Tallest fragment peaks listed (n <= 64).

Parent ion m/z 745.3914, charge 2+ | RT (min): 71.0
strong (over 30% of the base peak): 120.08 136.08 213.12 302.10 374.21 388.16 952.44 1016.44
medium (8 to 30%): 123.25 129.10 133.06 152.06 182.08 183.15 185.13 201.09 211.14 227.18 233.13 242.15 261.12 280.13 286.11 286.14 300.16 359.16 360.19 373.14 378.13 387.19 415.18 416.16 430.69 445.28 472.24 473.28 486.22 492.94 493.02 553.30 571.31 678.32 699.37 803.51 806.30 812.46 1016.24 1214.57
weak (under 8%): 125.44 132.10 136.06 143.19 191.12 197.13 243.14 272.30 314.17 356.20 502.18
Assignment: LATDAVQILGGNGFN
ID confidence: confident, 99%
Calculated monoisotopic mass: 1488.7573 Da
Mass error: +7.4 ppm
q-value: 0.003
Protein: Medium-chain specific acyl-CoA dehydrogenase, mitochondrial (ACADM, P11310)
Taxon: Homo sapiens
Measured neutral mass: 1488.768 Da
Order not shown by the fragments: L1-A2, T3-A5, L9-G13
Marked peaks:
120.08,imm(F)
133.06,y1
185.13,b2
280.13,y2
472.24,b5
553.30,b6-H2O
571.31,b6
678.32,y7
699.37,b7
812.46,b8

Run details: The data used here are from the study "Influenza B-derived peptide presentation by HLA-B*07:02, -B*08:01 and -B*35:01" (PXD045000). The sample derives from Homo sapiens. The sample: strain: C1R.B*35:01; material: B-lymphoblastoid cells; genotype: transfected with HLA-B*35:01; treatment: uninfected; extract: HLA class I peptides immunopurified with W6/32 antibody; fraction: pool 5. Digestion protocol: none (no protease). Instrument | Q Exactive.